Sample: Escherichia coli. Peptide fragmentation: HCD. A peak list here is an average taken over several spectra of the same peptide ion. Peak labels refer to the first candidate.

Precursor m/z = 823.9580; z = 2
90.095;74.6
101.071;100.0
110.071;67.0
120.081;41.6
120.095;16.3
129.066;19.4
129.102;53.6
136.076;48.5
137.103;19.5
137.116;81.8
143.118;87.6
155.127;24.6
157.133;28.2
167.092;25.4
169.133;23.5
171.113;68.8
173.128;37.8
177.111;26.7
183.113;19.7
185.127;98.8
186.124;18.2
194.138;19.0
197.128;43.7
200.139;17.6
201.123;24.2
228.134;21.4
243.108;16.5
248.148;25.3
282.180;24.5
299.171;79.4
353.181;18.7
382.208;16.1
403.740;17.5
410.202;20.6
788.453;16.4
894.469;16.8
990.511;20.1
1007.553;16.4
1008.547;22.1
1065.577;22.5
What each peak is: 185.127: y1 | 403.740: y7 2+ | 171.113: b2 | 299.171: b3 | 894.469: b9-H2O | 143.118: a2 | 101.071: Imm-Q
Match: GIQLQVSDAELAAR(+10.01)R(+10.01)
How sure: highly likely
Intensity explained: 33%
Taxon: Escherichia coli